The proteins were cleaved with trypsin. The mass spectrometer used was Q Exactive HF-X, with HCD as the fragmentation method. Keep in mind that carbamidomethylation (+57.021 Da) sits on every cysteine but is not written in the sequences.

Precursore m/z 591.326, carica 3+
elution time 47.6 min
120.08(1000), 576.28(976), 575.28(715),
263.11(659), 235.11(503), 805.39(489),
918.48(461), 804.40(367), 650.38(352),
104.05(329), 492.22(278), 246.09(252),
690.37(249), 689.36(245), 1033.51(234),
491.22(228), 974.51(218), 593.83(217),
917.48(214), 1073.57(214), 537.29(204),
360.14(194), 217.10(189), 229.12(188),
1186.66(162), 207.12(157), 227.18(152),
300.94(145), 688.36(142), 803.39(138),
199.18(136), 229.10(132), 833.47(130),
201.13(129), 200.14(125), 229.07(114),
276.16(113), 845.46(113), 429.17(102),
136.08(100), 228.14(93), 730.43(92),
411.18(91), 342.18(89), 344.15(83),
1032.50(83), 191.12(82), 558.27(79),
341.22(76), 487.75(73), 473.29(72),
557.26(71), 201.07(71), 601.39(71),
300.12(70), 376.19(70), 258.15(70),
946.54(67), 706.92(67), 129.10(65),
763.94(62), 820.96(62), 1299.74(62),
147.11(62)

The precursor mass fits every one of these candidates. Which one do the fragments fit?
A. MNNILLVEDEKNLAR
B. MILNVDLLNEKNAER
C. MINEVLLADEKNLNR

Pick A, MNNILLVEDEKNLAR.

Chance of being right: 99%
Peak identities: imm(M) 104.05; b2-NH3 229.07; b2 246.09; internal NIL 341.22; internal VED 344.15; b3 360.14; y4 473.29; y8(2+) 487.75; y9(2+) 537.29; y10(2+) 593.83; y5 601.39; y11(2+) 650.38; y12(2+) 706.92; y6 730.43; y13(2+) 763.94; y14(2+) 820.96; y7 845.46; y8 974.51; y9 1073.57; y10 1186.66; y11 1299.74
Probable co-eluting peptide: FDIDIPSDEK [z=2] - y1 147.11; b2 263.11; y2 276.16; b3 376.19; b4 491.22; y5 575.28; y6 688.36; y7 803.39